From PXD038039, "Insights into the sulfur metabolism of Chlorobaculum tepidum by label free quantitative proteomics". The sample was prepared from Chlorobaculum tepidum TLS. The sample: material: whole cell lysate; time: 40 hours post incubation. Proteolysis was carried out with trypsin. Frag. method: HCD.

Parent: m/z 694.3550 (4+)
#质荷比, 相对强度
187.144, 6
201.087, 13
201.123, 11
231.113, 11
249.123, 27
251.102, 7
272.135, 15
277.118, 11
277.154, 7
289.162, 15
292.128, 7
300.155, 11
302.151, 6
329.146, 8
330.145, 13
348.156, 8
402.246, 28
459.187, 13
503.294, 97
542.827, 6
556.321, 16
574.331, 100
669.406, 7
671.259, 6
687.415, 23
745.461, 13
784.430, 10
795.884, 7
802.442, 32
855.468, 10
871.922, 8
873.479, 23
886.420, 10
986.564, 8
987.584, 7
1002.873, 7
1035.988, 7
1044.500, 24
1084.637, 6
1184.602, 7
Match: EFAEQSAKDKLYQSYLADLATLNR (probable)
Modifications: none
Chemical formula: C123H192N32O41
Protein: Carboxyl-terminal protease (prc, Q8KDJ6)
Protein positions: 570-593
Peak annotations:
574.331: y5
503.294: y4
802.442: y7
402.246: y3
249.123: a2
1044.500: b18++
687.415: y6
873.479: y8
556.321: y5-H2O
289.162: y2
272.135: y2-NH3
330.145: b3-H2O
201.087: internal AE
459.187: b4-H2O
277.118: b2
300.155: internal LAD
784.430: y7-H2O
855.468: y8-H2O
886.420: b15-NH3++
329.146: internal AEQ
348.156: b3
986.564: y9
277.154: internal LY
292.128: internal YQ
669.406: y6-H2O
251.102: internal SY
1035.988: b18-NH3++